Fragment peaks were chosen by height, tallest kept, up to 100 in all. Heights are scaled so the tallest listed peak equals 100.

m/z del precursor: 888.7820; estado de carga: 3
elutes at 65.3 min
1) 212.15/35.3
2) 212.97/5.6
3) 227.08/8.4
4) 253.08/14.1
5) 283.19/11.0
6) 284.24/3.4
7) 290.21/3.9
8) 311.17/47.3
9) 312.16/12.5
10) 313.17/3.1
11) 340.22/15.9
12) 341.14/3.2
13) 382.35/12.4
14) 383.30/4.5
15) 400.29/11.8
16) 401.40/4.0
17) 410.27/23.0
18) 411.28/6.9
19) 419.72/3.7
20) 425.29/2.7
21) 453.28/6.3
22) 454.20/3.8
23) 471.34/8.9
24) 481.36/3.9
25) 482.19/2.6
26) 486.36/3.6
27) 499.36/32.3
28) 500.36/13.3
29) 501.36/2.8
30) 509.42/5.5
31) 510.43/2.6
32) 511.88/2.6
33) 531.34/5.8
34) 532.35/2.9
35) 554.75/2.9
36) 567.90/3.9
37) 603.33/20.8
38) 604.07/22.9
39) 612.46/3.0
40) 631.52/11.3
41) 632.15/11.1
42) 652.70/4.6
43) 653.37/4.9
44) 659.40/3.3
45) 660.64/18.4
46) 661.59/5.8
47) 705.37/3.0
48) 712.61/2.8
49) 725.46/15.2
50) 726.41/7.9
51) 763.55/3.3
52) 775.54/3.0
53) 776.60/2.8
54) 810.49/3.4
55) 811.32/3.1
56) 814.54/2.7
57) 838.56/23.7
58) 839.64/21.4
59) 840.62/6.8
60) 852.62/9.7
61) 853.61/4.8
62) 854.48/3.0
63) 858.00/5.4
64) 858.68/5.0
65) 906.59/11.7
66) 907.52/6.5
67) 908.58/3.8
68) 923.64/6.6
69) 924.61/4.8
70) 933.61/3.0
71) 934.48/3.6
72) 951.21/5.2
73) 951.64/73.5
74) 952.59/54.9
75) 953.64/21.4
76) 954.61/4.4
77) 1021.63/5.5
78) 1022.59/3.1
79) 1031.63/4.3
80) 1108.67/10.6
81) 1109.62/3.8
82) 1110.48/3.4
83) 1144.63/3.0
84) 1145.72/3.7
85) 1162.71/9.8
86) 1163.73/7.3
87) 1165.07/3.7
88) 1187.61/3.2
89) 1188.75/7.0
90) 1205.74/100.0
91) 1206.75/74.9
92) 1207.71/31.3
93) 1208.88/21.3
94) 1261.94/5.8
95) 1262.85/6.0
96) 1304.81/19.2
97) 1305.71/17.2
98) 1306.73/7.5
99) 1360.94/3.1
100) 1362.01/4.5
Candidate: HDFVPELIPNVVVPSDMDELKDR
Reliability: firm, 99%
Mods: none
Molecular formula: C118H186N30O38S
Theoretical neutral mass: 2663.3265 Da
Mass error: -0.9 ppm
Explained intensity: 49%
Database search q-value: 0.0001
Marked peaks: b2 (253.08); y2 (290.21); b3-H2O (382.35); b3-H2O isotope (383.30); b3 (400.29); a4 (471.34); b4-H2O (481.36); b4 (499.36); b4 isotope (500.36); y10^2+ (603.33); b11^2+ (631.52); y5 (660.64); y5 isotope (661.59); b6 (725.46); b6 isotope (726.41); y6 (775.54); b7 (838.56); y7 (906.59); y7 isotope (907.52); b8-H2O (933.61); b8 (951.64); b8 isotope (952.59); y8 (1021.63); y8 isotope (1022.59); y9 (1108.67); y9 isotope (1109.62); b10-NH3 (1145.72); b10 (1162.71); b10 isotope (1163.73); y10 (1205.74); b11 (1261.94); y11 (1304.81); y11 isotope (1305.71); b12 (1360.94)

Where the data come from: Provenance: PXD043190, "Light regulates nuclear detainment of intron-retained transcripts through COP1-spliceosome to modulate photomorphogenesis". This one is from Arabidopsis thaliana. Conditions of this sample: genotype: DCS4 overexpression (Flag tag); treatment: immunoprecipitation bait DCS4 (Flag tag). enzyme=trypsin. The instrument was Orbitrap Fusion, and the fragmentation method was HCD. Fragment m/z values are accurate only to about 0.5.